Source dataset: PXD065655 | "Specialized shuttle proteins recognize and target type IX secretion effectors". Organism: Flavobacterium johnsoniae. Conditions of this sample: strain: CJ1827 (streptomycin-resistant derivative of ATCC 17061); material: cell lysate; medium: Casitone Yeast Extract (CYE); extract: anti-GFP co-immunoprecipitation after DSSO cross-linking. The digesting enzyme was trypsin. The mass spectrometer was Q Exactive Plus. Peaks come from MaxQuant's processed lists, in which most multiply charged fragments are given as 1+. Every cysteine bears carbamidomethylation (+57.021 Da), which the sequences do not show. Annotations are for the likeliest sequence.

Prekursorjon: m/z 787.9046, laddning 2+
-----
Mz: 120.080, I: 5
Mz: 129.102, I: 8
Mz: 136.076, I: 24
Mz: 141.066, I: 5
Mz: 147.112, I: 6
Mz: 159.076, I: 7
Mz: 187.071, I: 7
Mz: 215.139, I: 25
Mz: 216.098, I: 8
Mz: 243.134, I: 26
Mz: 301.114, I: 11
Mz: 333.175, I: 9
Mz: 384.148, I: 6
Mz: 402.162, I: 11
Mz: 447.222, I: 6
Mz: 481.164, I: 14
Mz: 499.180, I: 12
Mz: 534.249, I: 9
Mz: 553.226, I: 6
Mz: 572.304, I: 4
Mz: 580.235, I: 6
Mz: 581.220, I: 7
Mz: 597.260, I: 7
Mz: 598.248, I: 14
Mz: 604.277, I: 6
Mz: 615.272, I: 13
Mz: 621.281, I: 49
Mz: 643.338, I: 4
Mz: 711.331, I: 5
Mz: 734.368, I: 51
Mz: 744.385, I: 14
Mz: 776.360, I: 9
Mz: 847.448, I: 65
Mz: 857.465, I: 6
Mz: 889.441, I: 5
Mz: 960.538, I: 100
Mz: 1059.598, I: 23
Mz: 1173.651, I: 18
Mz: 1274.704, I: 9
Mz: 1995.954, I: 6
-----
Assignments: 147.112 -> y1 +K; 333.175 -> y3 +GE; 447.222 -> y4 +N; 534.249 -> y5 +S; 621.281 -> y6 +S; 734.368 -> y7 +L; 847.448 -> y8 +I; 960.538 -> y9 +I; 1059.598 -> y10 +V; 1173.651 -> y11 +N; 1274.704 -> y12 +T; 187.071 -> b2 +N[Deamidated]A; 301.114 -> b3 +N; 402.162 -> b4 +T; 615.272 -> b6 +NV; 129.102 -> y1-H2O; 384.148 -> b4-H2O; 499.180 -> b5-NH3; 597.260 -> b6-H2O; 598.248 -> b6-NH3; 711.331 -> b7-NH3; 159.076 -> a2; 216.098 -> int(NT)
Peptide call: N[Deamidated]ANTNVIILSSNGEK
Posterior probability: 0.95
Modifications: deamidation on N1 | Theoretical neutral mass: 1573.7948 Da | Mass error: -0.1 ppm | Order taken from the database: N1-A2, G13-E14